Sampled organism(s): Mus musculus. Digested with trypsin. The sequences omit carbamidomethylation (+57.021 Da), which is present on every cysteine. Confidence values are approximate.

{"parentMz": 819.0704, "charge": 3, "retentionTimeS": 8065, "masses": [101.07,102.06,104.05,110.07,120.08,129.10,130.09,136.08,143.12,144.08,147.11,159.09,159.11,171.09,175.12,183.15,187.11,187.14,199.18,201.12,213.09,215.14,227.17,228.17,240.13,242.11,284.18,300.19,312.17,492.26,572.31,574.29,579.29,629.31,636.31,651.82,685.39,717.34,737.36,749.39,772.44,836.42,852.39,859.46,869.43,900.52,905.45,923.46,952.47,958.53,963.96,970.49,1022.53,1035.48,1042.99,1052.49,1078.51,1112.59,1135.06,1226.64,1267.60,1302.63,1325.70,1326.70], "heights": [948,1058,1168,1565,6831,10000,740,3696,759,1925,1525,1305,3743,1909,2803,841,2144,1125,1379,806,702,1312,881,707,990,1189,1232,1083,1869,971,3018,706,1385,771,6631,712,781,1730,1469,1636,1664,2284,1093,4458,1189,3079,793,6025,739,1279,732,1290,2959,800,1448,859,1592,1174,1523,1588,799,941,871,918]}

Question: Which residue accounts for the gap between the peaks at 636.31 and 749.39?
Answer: Gap: 113.08 | Match: leucine or isoleucine (L/I) | Residue mass: 113.08

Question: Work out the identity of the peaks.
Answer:
y1+ +R 175.12
y4+ +GM[Oxidation]I 492.26
y5+ +S 579.29
y6+ +G 636.31
y7+ +L 749.39
y8+ +S 836.42
y9+ +S 923.46
y10+ +V 1022.53
y12+ +NM 1267.60
b8+ 869.43
b9+ +T 970.49
b12+ +FAN 1302.63
b12++ 651.82
b13++ +M 717.34
y6-CH4SO+ 572.31
y7-CH4SO+ 685.39
y9-CH4SO+ 859.46
y9-H2O+ 905.45
y10-CH4SO+ 958.53
b9-H2O+ 952.47
Imm-Q 101.07
Imm-E 102.06
Imm-M 104.05
Imm-F 120.08

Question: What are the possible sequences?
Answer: GSEKPLEQTFANMVSSLGSGM[Oxidation]IR
Assignment confidence: near certain, 99%

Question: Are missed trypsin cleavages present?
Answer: Missed sites: 0.